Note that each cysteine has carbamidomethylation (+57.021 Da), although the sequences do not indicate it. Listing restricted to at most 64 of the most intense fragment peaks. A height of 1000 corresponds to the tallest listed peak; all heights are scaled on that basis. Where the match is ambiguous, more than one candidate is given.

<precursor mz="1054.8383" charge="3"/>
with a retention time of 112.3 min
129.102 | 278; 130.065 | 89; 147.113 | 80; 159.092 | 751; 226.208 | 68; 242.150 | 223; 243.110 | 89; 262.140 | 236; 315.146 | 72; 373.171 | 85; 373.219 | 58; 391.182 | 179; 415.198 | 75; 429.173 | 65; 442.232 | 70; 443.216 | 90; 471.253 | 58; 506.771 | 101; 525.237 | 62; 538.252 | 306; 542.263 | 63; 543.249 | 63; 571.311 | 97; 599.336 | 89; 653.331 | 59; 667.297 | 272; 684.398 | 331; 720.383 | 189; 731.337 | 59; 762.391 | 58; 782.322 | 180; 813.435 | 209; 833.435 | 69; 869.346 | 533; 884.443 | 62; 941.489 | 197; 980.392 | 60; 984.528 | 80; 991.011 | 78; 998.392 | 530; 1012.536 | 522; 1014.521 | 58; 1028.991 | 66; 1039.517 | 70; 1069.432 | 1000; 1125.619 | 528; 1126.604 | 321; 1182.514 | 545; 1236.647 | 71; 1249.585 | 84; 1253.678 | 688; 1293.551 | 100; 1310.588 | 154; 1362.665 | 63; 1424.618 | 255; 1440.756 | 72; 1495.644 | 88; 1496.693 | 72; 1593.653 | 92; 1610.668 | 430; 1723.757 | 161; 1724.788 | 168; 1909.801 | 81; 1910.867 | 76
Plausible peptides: {"KIEEAIEQAIQWLDANQLAESDEFEDK": "high, 99%"}
Formula: C138H212N34O51
Monoisotopic mass: 3161.5041 Da
Mass error: -3.5 ppm
Intensity explained: 83%
Bond coverage: 22 of 26
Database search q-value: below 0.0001
Protein match: Uncharacterized protein (LOC101247151, A0A3Q7HZV3)
Residues: 575-601
Assigned peaks:
y1-H2O: 129.102
y1: 147.113
imm. W: 159.092
IQ internal: 242.150
NQ internal: 243.110
y2: 262.140
QW internal: 315.146
y3-H2O: 373.171
y3: 391.182
WLD internal: 415.198
DANQ internal: 429.173
AIEQ internal: 442.232
IEEA internal: 443.216
b8++: 471.253
b9++: 506.771
y4: 538.252
b5: 571.311
y5: 667.297
b6: 684.398
b12++: 720.383
y6: 782.322
b7: 813.435
y7: 869.346
b8: 941.489
y8-H2O: 980.392
b17++: 991.011
y8: 998.392
b9: 1012.536
y9: 1069.432
b10: 1125.619
y10: 1182.514
b11-NH3: 1236.647
b11: 1253.678
y11-NH3: 1293.551
y11: 1310.588
y12: 1424.618
y13: 1495.644
y14-NH3: 1593.653
y14: 1610.668
y15: 1723.757

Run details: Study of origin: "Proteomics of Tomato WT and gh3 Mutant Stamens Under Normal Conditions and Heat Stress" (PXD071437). Organism of origin: Solanum lycopersicum. The sample: strain: Micro-Tom; material: stamens from 10 mm floral buds. Peptides were produced with trypsin as the protease. Spectrometer: Q Exactive.